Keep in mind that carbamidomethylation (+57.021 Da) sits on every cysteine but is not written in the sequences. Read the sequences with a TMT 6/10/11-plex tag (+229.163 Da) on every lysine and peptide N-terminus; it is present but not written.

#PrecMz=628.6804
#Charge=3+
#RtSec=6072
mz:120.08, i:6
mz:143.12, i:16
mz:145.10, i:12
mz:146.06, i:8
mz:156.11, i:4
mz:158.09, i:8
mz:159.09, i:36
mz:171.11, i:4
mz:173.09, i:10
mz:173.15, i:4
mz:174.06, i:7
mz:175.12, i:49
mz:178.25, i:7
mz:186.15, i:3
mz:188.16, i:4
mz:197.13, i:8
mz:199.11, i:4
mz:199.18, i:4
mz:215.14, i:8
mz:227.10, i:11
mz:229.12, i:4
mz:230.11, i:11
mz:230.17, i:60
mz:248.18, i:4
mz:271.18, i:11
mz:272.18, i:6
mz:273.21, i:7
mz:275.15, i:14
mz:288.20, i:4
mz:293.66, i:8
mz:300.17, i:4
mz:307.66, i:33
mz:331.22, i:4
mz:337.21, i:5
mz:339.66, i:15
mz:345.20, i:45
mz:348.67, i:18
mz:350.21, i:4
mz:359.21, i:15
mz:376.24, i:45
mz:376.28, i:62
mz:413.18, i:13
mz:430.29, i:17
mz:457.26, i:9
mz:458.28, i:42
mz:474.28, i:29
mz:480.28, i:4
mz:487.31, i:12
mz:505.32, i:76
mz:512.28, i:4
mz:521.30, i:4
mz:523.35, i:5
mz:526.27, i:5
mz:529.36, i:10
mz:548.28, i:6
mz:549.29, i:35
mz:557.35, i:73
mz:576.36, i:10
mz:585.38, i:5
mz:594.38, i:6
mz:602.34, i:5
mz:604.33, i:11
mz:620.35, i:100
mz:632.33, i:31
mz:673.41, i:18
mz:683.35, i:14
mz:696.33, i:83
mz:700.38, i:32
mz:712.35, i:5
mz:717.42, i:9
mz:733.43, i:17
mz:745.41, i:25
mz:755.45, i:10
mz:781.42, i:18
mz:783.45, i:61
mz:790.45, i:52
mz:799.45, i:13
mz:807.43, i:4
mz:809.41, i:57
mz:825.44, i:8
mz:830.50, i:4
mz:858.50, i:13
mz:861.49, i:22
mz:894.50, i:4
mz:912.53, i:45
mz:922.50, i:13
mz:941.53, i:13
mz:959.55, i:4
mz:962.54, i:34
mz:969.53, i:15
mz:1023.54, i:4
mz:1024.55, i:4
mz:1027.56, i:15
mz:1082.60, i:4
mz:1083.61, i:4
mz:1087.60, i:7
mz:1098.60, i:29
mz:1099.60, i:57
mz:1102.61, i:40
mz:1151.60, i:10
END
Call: EW[+3.9949]M[+15.9949]LITAGIDEK
How sure: 0.90
PTMs: oxidation to kynurenine on W2 and oxidation on M3
Formula: C78[13C]8H140N16[15N]2O26S
Monoisotopic mass: 1883.0116 Da
Mass error: +4.1 ppm
Matched intensity: 44%
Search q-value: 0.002
Protein match: Flavin reductase like domain-containing protein (Dhaf_2545, B8FV63)
Location: 23-34
Taxon: Desulfitobacterium hafniense
Precursor neutral mass: 1883.019 Da
Stretches of unproven order: none
Identified fragments:
159.09 Imm-W
230.11 internal TAG
230.17 whole tag
331.22 a1+
359.21 b1+
376.28 y1+
487.31 y2-H2O+
505.32 y2+
521.30 a2+
549.29 b2+
602.34 y3-H2O+
620.35 y3+
632.33 b3-CH4SO+
696.33 b3+
733.43 y4+
745.41 b4-CH4SO+
781.42 a4+
790.45 y5+
809.41 b4+
858.50 b5-CH4SO+
861.49 y6+
894.50 a5+
922.50 b5+
959.55 b6-CH4SO+
962.54 y7+
1023.54 b6+
1024.55 b6+ M+1
1087.60 b8-CH4SO+
1151.60 b8+

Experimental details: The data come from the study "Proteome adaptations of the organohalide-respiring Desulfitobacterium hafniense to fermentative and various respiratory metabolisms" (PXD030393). The biological source of the sample is Desulfitobacterium hafniense DCB-2. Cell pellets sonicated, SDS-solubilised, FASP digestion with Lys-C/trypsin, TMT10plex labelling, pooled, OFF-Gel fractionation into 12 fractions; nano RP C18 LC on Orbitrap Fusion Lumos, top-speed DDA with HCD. Sample conditions: strain: DCB-2; material: cells; extract: OFF-Gel peptide fraction; fraction: 01. Enzyme: trypsin. Which instrument and fragmentation? Orbitrap Fusion Lumos and HCD.